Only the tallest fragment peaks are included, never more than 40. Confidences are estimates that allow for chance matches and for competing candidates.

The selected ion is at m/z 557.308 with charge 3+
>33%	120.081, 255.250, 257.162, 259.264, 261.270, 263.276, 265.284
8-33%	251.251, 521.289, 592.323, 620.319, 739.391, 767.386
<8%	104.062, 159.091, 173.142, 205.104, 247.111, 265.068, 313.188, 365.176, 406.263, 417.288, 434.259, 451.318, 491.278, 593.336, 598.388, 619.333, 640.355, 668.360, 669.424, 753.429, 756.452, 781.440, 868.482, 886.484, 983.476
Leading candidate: (+304.21)-EGEFFSAFK(+304.21)
Posterior probability: 99%
PTMs: a TMTpro tag on the N-terminus and a TMTpro tag on K9; Chemical formula: C67[13C]14H118N12[15N]4O21; Calculated monoisotopic mass: 1668.9009 Da; Intensity explained: 38%; Bond coverage: 8 of 8; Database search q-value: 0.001; Neutral mass: 1668.902 Da
What each peak is: y1 (451.32); y2 (598.39); y3 (669.42); y4 (756.45); b1 (434.26); b2 (491.28); b3 (620.32); b4 (767.39); b6-H2O (983.48); a1 (406.26); a3 (592.32); a4 (739.39); imm. F (120.08)

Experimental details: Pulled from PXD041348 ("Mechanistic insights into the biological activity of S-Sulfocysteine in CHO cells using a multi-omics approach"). The sample is from Cricetulus griseus. Proteins were cut into peptides with trypsin. Acquired on timsTOF Pro.